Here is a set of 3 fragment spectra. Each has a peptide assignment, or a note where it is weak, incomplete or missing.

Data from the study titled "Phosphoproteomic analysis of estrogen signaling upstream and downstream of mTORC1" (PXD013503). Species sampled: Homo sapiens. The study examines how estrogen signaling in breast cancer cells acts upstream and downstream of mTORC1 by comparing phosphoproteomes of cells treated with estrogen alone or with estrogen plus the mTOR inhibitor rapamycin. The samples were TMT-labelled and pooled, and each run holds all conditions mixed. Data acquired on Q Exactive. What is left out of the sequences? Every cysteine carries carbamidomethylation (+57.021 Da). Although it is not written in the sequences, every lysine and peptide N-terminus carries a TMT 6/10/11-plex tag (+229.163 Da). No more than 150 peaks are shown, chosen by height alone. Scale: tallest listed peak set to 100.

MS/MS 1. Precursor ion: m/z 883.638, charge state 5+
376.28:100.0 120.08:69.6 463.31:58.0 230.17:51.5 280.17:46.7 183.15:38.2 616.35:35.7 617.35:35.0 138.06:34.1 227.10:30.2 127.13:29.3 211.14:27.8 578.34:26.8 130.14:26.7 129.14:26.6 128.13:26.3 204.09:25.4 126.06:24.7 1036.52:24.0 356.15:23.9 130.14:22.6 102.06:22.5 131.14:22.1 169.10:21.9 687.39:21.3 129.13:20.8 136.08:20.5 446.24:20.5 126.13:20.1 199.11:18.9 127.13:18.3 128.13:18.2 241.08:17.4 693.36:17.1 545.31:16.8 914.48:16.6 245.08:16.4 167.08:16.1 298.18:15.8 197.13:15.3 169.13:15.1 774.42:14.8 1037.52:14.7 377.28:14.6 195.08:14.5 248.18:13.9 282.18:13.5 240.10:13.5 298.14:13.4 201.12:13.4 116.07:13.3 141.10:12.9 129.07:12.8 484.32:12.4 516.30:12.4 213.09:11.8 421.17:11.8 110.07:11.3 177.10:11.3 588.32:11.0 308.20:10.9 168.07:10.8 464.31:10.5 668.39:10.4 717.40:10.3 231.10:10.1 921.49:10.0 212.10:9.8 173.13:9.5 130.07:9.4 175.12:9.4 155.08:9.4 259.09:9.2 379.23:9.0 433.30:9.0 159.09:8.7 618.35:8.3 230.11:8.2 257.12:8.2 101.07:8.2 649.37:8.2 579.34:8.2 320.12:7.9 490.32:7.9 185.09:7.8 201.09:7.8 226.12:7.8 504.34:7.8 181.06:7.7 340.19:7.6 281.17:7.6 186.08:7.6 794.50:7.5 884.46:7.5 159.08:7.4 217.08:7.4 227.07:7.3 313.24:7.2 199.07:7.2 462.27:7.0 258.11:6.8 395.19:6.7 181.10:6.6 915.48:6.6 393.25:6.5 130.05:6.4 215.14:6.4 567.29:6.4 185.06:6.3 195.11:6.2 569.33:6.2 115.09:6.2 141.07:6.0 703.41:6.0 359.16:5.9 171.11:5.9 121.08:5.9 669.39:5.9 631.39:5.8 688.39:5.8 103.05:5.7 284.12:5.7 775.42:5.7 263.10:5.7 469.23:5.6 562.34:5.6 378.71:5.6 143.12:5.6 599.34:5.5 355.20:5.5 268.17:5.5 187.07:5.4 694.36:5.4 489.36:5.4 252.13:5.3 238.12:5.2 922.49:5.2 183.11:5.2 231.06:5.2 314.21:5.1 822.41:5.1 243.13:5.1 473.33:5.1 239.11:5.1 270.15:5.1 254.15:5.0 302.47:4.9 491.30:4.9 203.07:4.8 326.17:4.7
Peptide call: no peptide assigned

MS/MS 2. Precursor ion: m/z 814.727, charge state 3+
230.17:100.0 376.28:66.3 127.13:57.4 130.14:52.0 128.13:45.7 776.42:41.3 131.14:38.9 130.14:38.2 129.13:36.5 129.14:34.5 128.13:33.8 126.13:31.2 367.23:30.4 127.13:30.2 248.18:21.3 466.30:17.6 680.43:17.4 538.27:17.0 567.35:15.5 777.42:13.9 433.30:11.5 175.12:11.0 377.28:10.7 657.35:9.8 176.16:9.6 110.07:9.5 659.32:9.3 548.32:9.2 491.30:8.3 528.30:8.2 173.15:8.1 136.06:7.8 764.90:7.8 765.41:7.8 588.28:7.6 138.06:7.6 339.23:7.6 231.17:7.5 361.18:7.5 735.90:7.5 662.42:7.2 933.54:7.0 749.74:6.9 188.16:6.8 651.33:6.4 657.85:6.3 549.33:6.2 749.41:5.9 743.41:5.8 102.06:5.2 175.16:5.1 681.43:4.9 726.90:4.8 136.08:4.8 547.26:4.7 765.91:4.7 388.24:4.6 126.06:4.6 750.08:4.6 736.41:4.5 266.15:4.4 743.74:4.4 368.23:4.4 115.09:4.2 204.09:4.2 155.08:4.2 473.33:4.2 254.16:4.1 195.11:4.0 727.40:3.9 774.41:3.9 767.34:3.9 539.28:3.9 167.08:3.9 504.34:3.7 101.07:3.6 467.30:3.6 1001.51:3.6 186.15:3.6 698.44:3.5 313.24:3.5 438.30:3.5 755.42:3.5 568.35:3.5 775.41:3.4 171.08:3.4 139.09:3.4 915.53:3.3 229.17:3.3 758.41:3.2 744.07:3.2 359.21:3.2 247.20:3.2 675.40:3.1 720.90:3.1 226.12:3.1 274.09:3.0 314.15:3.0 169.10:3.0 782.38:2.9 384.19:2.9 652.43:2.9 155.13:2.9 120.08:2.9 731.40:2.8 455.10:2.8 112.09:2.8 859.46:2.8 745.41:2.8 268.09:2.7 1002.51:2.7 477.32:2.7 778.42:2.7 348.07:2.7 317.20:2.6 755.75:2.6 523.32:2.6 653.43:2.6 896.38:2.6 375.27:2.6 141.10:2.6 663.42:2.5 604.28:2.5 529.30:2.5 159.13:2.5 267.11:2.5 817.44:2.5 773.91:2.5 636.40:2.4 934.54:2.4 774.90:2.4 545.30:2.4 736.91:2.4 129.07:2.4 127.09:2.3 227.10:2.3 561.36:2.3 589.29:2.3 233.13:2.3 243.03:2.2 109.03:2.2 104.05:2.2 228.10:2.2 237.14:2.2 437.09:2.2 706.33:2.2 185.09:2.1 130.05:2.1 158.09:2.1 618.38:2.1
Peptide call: HVTLPSS(ph)PRSNT(ph)PMGDK
Conf.: leaning
Runners-up: HVTLPSS(ph)PRS(ph)NTPMGDK [doubtful]; HVTLPS(ph)SPRSNT(ph)PMGDK [doubtful]
The doubt is over which residue is modified.
Matched peaks (first sequence):
- 230.17: intact tag
- 376.28: y1+
- 127.13: tag reporter
- 130.14: tag reporter
- 128.13: tag reporter
- 776.42: y5+
- 131.14: tag reporter
- 130.14: tag reporter
- 129.13: tag reporter
- 129.14: tag reporter
- 128.13: tag reporter
- 126.13: tag reporter
- 367.23: b1+
- 127.13: tag reporter
- 466.30: b2+
- 680.43: b4+
- 567.35: b3+
- 777.42: y5+ isotope
- 377.28: y1+ isotope
- 657.35: y10-H3PO4++
- 110.07: imm(H)
- 548.32: y3+
- 491.30: y2+
- 339.23: a1+
- 231.17: intact tag isotope
- 662.42: b4-H2O+
- 933.54: b7-H3PO4+
- 657.85: y10-H3PO4++ isotope
- 549.33: y3+ isotope
- 681.43: b4+ isotope
- 266.15: y3-NH3++
- 368.23: b1+ isotope
- 467.30: b2+ isotope
- 438.30: a2+
- 568.35: b3+ isotope
- 758.41: y5-H2O+
- 652.43: a4+
- 112.09: imm(R-NH3)
- 859.46: y6-H3PO4+
- 778.42: y5+ 2nd isotope
- 663.42: b4-H2O+ isotope
- 934.54: b7-H3PO4+ isotope
- 104.05: imm(M)
- 706.33: y10++

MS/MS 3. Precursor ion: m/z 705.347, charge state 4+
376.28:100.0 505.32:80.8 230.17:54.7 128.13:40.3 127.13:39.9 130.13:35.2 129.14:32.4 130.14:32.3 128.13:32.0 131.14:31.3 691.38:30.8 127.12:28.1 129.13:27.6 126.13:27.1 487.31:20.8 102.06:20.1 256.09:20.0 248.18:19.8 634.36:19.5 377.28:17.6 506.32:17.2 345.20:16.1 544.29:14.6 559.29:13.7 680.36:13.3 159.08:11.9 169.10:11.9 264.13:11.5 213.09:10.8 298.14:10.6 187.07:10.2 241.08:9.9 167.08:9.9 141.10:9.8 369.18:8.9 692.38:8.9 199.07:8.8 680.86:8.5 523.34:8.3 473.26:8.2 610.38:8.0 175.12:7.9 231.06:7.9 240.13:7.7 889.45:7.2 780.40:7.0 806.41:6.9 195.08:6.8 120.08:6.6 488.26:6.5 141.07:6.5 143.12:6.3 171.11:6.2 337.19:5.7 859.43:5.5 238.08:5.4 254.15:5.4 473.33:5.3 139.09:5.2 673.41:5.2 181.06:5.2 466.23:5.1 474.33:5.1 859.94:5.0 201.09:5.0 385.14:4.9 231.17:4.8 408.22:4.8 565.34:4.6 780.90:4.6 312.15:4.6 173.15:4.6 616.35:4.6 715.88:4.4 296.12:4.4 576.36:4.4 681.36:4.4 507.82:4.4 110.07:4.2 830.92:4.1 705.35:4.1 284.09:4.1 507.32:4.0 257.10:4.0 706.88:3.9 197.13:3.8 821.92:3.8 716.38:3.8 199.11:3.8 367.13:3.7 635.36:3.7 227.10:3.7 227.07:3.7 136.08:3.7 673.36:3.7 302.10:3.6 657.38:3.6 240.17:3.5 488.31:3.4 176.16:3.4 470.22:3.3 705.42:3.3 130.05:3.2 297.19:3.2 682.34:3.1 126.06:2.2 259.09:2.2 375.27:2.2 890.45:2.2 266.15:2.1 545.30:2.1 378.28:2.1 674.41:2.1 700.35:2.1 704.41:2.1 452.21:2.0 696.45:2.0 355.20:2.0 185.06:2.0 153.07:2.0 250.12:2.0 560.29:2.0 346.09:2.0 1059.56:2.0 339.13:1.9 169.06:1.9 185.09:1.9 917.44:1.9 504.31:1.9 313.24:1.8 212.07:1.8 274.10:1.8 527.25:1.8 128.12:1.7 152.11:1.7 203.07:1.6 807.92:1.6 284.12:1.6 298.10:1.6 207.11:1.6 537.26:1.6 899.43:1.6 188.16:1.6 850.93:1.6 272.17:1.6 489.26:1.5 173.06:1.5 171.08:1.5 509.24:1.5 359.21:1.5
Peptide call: DQALKDDDAETGLT(ph)DGEEK picked at isotope +1
Conf.: fairly confident
Runners-up: none found
Matched peaks:
- 376.28: y1+
- 505.32: y2+
- 230.17: intact tag
- 128.13: tag reporter
- 127.13: tag reporter
- 130.13: tag reporter
- 129.14: tag reporter
- 130.14: tag reporter
- 128.13: tag reporter
- 131.14: tag reporter
- 691.38: y4+
- 127.12: tag reporter
- 129.13: tag reporter
- 126.13: tag reporter
- 487.31: y2-H2O+
- 102.06: imm(E)
- 634.36: y3+
- 377.28: y1+ isotope
- 506.32: y2+ isotope
- 345.20: b1+
- 544.29: b3+
- 680.36: b8++
- 159.08: int(TG)
- 187.07: int(DA)
- 241.08: int(EE-H2O)
- 692.38: y4+ isotope
- 680.86: b8++ isotope
- 473.26: b2+
- 231.06: int(DD)
- 889.45: y6-H3PO4+
- 780.40: b10++
- 806.41: y5+
- 141.07: int(TG-H2O)
- 143.12: int(GL-CO)
- 171.11: int(GL)
- 337.19: y4-H2O++
- 859.43: b12++
- 859.94: b12++ isotope
- 201.09: int(AE)
- 231.17: intact tag isotope
- 565.34: b6++
- 780.90: b10++ isotope
- 616.35: y3-H2O+
- 715.88: b9++
- 681.36: b8++ 2nd isotope
- 507.82: b5++
- 830.92: b11++
- 507.32: y2+ 2nd isotope
- 821.92: b11-H2O++
- 716.38: b9++ isotope
- 635.36: y3+ isotope
- 673.36: y4-H2O+
- 302.10: int(DDA)
- 657.38: b4+
- 488.31: y2-H2O+ isotope
- 259.09: int(EE)
- 890.45: y6-H3PO4+ isotope
- 545.30: b3+ isotope
- 378.28: y1+ 2nd isotope
- 346.09: int(DDD)
- 1059.56: y8-H3PO4+
- 128.12: tag reporter
- 203.07: int(DD-CO)
- 173.06: int(DG)